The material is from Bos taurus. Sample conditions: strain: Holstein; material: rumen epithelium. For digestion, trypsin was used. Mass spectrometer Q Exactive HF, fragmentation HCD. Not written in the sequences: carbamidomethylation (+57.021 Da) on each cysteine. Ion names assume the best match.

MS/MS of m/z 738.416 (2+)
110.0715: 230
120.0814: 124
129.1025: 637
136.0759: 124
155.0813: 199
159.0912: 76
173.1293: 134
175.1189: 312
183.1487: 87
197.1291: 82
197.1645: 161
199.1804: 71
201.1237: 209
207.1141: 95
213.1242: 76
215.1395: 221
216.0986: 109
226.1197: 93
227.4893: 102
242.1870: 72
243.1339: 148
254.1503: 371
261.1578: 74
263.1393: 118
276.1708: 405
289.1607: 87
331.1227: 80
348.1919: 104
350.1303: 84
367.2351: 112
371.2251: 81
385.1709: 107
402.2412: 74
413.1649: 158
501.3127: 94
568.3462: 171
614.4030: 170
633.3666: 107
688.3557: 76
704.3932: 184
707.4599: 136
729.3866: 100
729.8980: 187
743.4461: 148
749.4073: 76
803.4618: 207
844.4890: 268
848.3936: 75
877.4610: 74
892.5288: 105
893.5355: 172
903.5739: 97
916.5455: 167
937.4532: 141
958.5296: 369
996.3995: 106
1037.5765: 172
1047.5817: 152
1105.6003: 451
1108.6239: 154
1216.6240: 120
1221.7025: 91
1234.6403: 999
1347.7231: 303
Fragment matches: {"120.0814": "immonium F", "175.1189": "y1", "242.1870": "b2", "371.2251": "b3", "402.2412": "y3", "501.3127": "y4", "614.4030": "y5", "729.8980": "precursor-NH3++", "743.4461": "y6", "844.4890": "y7", "958.5296": "y8", "1105.6003": "y9", "1216.6240": "y10-H2O", "1234.6403": "y10", "1347.7231": "y11"}
Suggested sequence: KIEFNTEIVNLR, high, 99%
Calculated mass: 1474.8144 Da
Share of listed intensity explained: 35%
Backbone bonds with an ion: 10 of 11
Taxon: Bos taurus
Residues the ladder does not order: N10-L11
Another precursor seems to contribute: QSDVMIVAGTLTNK (2+), giving b2 216.0986, y2 261.1578, b3 331.1227, y7 704.3932, y8 803.4618, y9 916.5455, y10 1047.5817